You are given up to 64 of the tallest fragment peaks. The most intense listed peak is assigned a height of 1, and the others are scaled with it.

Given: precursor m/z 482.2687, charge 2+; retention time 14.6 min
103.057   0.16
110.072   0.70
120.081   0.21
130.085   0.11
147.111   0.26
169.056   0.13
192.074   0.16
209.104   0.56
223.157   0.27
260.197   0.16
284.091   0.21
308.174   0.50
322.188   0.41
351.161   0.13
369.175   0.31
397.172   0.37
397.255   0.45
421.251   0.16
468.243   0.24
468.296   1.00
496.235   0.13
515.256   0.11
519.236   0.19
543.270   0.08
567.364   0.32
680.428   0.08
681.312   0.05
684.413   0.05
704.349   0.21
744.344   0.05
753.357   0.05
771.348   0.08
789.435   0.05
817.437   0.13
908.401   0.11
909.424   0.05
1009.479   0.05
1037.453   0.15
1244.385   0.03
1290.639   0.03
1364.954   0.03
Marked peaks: 147.111 is y1 | 260.197 is y2 | 397.255 is y3 | 468.296 is y4 | 567.364 is y5 | 284.091 is b3 | 397.172 is b4 | 496.235 is b5 | 704.349 is b7 | 817.437 is b8 | 130.085 is y1-NH3 | 369.175 is a4 | 468.243 is a5 | 209.104 is int(AH) | 308.174 is int(VAH) | 322.188 is int(AHI) | 110.072 is imm. H
Candidate sequences:
1) [Gln->pyro-Glu]-QGDLVAHIK (confident)
Modified residues: cyclisation to pyroglutamate on the N-terminus | Elemental formula: C43H70N12O13 | Error: +4.5 ppm | Explained intensity: 71% | Cleavages seen: 6 of 8 | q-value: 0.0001 | Order taken from the database: Q1-D3

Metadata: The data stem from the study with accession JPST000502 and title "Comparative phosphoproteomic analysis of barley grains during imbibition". Experimental condition: organism: Hordeum vulgare; strain: Golden Promise; material: embryo; extract: phosphopeptide enrichment (HAMMOC, titania). The proteins underwent trypsin digestion. Mass spectrometer used: TripleTOF 5600.